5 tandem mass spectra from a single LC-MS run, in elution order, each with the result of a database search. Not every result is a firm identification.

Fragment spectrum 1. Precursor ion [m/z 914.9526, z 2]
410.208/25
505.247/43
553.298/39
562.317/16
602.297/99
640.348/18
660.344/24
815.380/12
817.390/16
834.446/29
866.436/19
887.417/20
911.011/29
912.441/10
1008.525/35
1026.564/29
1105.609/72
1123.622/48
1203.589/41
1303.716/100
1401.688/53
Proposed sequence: SAPTAPTPPPPPPPAT[+79.9663]PR 90%
Chemical formula: C80H126N21O26P | Calculated monoisotopic mass: 1827.8921 Da | Matched intensity: 54% | Protein: Zinc finger MYM-type protein 3 (ZMYM3, Q14202)
What each peak is: 1303.716 = y13-H3PO4, 602.297 = y11 2+, 1105.609 = y11-H3PO4, 1401.688 = y13, 505.247 = y9 2+, 1203.589 = y11, 815.380 = y7

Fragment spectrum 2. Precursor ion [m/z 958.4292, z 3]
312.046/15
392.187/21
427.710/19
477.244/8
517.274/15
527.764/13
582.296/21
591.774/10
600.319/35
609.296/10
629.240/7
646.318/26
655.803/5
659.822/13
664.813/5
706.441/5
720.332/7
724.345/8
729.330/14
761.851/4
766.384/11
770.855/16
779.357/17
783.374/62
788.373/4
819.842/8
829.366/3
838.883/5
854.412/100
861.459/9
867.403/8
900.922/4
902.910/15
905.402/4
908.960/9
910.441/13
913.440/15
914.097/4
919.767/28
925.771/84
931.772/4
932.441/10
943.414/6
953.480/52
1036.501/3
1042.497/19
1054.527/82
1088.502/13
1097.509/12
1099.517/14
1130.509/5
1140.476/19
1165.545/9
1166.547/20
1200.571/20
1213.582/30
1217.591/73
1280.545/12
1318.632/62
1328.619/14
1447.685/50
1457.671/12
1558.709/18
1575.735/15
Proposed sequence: RAPSTS[+79.9663]PSFEGTQETYTVAHEENVR 50% or RAPSTSPS[+79.9663]FEGTQETYTVAHEENVR 25% or RAPS[+79.9663]TSPSFEGTQETYTVAHEENVR 15% or RAPST[+79.9663]SPSFEGTQETYTVAHEENVR 10%
Too few site-determining ions to place the modification firmly.
Protein: MAPK regulated corepressor interacting protein 2 (MCRIP2, Q9BUT9)
What each peak is for the first candidate: 854.412 = y7, 925.771 = precursor-H3PO4 3+, 1054.527 = y9, 1217.591 = y10, 783.374 = y6, 1318.632 = y11, 953.480 = y8, 1447.685 = y12, 646.318 = y5, 392.187 = y6 2+, 582.296 = b6-H3PO4, 1200.571 = b12-H3PO4, 1140.476 = b10, 1042.497 = b10-H3PO4, 427.710 = y7 2+, 1558.709 = b15-H3PO4, 779.357 = y13-H2O 2+, 1575.735 = y13, 517.274 = y4, 913.440 = b9-H3PO4, 729.330 = b14-H3PO4 2+, 1328.619 = b13-H3PO4, 1099.517 = b11-H3PO4, 659.822 = y11 2+, 1088.502 = y19-H2O 2+, 527.764 = y9 2+, 1457.671 = b14-H3PO4, 1280.545 = b12-H2O, 1097.509 = y19 2+, 766.384 = b8-H3PO4, 609.296 = y10 2+, 819.842 = b15-H2O 2+, 724.345 = y12 2+, 867.403 = y15 2+, 477.244 = y8 2+, 664.813 = b13-H3PO4 2+, 788.373 = y13 2+

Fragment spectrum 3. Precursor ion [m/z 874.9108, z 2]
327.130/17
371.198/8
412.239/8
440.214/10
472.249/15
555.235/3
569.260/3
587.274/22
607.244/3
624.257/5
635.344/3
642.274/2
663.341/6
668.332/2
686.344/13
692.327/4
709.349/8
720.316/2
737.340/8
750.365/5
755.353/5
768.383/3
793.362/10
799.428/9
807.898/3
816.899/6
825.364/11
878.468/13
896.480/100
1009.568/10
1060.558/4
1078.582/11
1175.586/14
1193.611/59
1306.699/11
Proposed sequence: ETNLDS[+79.9663]LPLVDTHSK 99%
Chemical formula: C71H118N19O30P | Calculated monoisotopic mass: 1747.8030 Da | Matched intensity: 77% | Protein: Vimentin (VIM, P08670)
What each peak is: 896.480 = y8, 1193.611 = y11-H3PO4, 587.274 = y5, 327.130 = b3-H2O, 472.249 = y4, 686.344 = y6, 878.468 = y8-H2O, 1078.582 = y10-H3PO4, 1306.699 = y12-H3PO4, 1009.568 = y9, 440.214 = b4-H2O, 799.428 = y7, 709.349 = b13-H3PO4 2+, 663.341 = internal PLVDTH, 755.353 = b7-H3PO4, 555.235 = b5-H2O, 569.260 = y5-H2O, 642.274 = b6-H3PO4, 668.332 = y6-H2O

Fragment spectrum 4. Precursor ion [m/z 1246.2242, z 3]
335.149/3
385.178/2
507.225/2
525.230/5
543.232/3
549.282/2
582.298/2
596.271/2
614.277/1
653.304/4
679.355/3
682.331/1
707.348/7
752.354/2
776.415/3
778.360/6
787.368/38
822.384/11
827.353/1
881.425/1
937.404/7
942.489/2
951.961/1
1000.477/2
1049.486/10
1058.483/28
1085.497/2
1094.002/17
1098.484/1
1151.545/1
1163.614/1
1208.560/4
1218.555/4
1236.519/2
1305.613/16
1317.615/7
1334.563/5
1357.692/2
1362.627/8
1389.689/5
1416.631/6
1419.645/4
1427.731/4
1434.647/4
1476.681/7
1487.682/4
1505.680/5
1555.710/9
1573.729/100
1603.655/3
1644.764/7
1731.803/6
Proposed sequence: TLGS[+79.9663]QSFNTSDSAM[+15.9949]LTPPSS[+79.9663]PPPPPPPGEEPATLR 20% or TLGSQS[+79.9663]FNTSDSAM[+15.9949]LTPPSS[+79.9663]PPPPPPPGEEPATLR 15% or T[+79.9663]LGSQSFNTSDSAM[+15.9949]LTPPSS[+79.9663]PPPPPPPGEEPATLR 5% or none of these 60%
Too few site-determining ions to place the modification firmly.
What each peak is for the first candidate: 1317.615 = y25 2+, 679.355 = y13 2+, 776.415 = y15 2+, 1000.477 = y19 2+, 1357.692 = y13, 582.298 = y11 2+, 951.961 = y18 2+, 1163.614 = y11

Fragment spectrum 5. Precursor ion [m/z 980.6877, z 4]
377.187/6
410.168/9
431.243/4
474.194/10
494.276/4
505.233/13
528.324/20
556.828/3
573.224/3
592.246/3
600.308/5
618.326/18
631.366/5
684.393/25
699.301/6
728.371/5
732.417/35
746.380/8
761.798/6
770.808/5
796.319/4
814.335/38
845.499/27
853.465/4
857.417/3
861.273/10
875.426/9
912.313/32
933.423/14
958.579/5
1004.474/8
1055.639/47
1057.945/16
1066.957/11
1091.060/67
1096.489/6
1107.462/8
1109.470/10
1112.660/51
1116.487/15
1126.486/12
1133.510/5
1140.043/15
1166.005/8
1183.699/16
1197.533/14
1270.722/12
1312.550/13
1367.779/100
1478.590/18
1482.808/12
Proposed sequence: TFQQIQEEEDDDYPGSYS[+79.9663]PQDPSAGPLLTEELIK 80% or TFQQIQEEEDDDYPGS[+79.9663]YSPQDPSAGPLLTEELIK 20%
Too few site-determining ions to place the modification firmly.
Protein: Regulation of nuclear pre-mRNA domain-containing protein 1B (RPRD1B, Q9NQG5)
What each peak is for the first candidate: 1367.779 = y13, 1091.060 = y21-H3PO4 2+, 1112.660 = y10, 1055.639 = y9, 732.417 = y6, 845.499 = y7, 684.393 = y13 2+, 528.324 = y9 2+, 618.326 = b5, 1478.590 = b12, 1183.699 = y11, 1140.043 = y21 2+, 1116.487 = b9-NH3, 505.233 = b4, 1270.722 = y12, 1482.808 = y14, 875.426 = b7, 1004.474 = b8, 746.380 = b6, 377.187 = b3, 631.366 = y5, 1133.510 = b9, 958.579 = y8, 728.371 = b6-H2O, 600.308 = b5-H2O, 857.417 = b7-H2O, 556.828 = y10 2+

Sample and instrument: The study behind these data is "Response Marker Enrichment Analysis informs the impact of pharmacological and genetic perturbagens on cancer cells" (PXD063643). Organism: Homo sapiens. Recorded for this sample: strain: P31/FUJ; material: acute myeloid leukaemia cell line cells; health: acute myeloid leukaemia; treatment: cytarabine; dose: 2 µM; time: 24 h; extract: phosphopeptide enrichment (TiO2). Cleaved with trypsin. Data acquired on Q Exactive.